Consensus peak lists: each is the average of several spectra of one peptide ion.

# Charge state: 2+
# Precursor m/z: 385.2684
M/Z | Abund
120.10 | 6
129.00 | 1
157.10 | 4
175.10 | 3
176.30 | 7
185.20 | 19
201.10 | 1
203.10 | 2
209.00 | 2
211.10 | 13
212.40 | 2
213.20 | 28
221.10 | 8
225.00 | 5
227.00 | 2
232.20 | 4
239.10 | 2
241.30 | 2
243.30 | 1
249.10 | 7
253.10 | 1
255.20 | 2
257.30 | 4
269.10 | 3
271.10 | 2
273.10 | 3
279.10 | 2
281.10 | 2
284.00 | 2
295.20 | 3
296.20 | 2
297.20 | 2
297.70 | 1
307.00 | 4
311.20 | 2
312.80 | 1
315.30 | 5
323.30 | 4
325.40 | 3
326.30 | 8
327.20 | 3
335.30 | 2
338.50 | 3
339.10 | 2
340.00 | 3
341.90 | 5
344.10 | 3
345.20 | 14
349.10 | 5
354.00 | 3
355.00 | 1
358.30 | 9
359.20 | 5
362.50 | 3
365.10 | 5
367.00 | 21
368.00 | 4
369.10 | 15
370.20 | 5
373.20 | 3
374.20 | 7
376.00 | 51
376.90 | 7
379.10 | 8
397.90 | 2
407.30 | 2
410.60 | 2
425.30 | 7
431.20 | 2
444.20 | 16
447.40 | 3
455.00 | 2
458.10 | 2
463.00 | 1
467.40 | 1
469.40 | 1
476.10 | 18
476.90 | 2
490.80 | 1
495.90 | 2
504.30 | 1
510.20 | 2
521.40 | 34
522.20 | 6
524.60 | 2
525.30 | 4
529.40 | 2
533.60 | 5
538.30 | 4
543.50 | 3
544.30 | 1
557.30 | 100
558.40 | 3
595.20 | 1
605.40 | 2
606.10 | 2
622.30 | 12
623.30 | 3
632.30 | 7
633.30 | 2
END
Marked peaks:
* 175.10 = y1+
* 232.20 = y2+
* 345.20 = y3+
* 444.20 = y4+
* 557.30 = y5+
* 213.20 = b2+
* 326.30 = b3+
* 425.30 = b4+
* 538.30 = b5+
* 185.20 = a2+
* 376.00 = p-H2O++
* 558.40 = y5+ M+1
Suggested sequence: VILVIGR, confident
Mods: none
Chemical formula: C36H68N10O8
Theoretical neutral mass: 768.5222 Da
Matched intensity: 41%
Protein: Uncharacterized protein C19A8.11c (SPAC19A8.11c, O13827)
Organism: Schizosaccharomyces pombe

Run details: Sample source (organism): Schizosaccharomyces pombe. Fragment ions were generated by CID. The fragment scans are low resolution (about ±0.5 m/z).